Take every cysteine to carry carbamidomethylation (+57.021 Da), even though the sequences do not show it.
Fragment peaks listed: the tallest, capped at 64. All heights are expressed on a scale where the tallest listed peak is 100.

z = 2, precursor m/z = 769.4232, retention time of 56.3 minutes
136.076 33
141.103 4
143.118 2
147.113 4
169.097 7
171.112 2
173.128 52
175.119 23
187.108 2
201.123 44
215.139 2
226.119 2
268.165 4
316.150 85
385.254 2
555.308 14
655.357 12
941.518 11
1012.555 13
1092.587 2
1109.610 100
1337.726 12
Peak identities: 175.119 is y1 +R; 655.357 is y5; 941.518 is y8 +GTK; 1012.555 is y9 +A; 1109.610 is y10 +P; 555.308 is y10^2; 1337.726 is y12 +DL; 201.123 is b2 +TV; 316.150 is b3 +D; 1092.587 is y10-17; 173.128 is a2; 141.103 is int(PA-28); 143.118 is int(VA-28); 169.097 is int(PA); 171.112 is int(VA); 226.119 is int(PAG); 136.076 is imm Y
Plausible peptides:
#1 TVDLPAGTKYVAFR | confident
Theoretical neutral mass: 1536.8300 Da; Error: +1.2 ppm; Matched intensity: 97%; Neutral mass: 1536.832 Da; Order not shown by the fragments: T1-V2, G7-K9, Y10-F13

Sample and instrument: enzyme=trypsin. MS/MS acquired on Q Exactive.